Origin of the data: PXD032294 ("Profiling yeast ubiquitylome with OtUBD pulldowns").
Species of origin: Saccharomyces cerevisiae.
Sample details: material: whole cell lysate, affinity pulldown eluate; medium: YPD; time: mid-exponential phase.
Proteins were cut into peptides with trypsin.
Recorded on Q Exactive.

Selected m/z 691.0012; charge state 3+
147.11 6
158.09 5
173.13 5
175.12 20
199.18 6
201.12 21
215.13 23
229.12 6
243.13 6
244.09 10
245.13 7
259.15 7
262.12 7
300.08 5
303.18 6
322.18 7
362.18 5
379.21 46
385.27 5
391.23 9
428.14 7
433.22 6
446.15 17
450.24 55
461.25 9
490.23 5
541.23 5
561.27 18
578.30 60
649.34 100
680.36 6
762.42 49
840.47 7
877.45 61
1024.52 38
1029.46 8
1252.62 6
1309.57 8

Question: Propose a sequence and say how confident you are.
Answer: GADSDIGGFGGLFDLAQAGFR
How sure: 99%

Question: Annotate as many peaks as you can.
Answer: 158.09 = y1-NH3, 175.12 = y1, 201.12 = int DI-CO, 229.12 = int DI, 244.09 = b3, 262.12 = int GGF, 322.18 = y2, 362.18 = y3-NH3, 379.21 = y3, 428.14 = b5-H2O, 433.22 = y4-NH3, 446.15 = b5, 450.24 = y4, 541.23 = b6-H2O, 561.27 = y5-NH3, 578.30 = y5, 649.34 = y6, 762.42 = y7, 877.45 = y8, 1024.52 = y9, 1029.46 = b12-H2O, 1309.57 = b14

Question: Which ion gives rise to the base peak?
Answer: The ion at m/z 649.34 is y6, corresponding to the last 6 residues (AQAGFR), charge 1+.